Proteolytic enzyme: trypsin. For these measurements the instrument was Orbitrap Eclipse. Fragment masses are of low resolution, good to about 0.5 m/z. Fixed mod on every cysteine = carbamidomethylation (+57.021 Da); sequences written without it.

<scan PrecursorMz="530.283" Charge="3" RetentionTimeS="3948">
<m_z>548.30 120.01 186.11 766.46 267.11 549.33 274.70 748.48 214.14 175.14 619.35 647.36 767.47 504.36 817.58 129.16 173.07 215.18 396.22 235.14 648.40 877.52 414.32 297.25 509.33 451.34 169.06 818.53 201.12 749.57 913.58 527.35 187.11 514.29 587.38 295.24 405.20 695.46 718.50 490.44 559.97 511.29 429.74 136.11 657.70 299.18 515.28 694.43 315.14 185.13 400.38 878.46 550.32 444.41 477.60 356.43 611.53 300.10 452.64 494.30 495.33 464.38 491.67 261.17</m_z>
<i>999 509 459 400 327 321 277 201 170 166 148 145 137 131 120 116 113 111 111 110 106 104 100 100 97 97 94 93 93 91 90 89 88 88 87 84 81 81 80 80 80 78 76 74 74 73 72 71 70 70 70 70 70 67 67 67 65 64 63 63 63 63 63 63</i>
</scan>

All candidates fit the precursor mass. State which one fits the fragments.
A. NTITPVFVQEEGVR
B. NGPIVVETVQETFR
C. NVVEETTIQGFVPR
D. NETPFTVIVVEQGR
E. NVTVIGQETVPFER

Option E. Looking at matched b and y ions, we get 4 for A, 1 for B, 5 for C, 2 for D and 11 for E.

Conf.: 99%
Fragment matches:
m/z 120.01: F immonium
m/z 175.14: y1
m/z 186.11: a2
m/z 214.14: b2
m/z 274.70: y4^2+
m/z 297.25: b3-18
m/z 315.14: b3
m/z 396.22: b4-18
m/z 414.32: b4
m/z 451.34: y3
m/z 494.30: y8-18^2+
m/z 509.33: b5-18
m/z 527.35: b5
m/z 548.30: y4
m/z 549.33: y4 iso1
m/z 647.36: y5
m/z 694.43: b7-18
m/z 748.48: y6
m/z 749.57: y6 iso1
m/z 877.52: y7
m/z 878.46: y7 iso1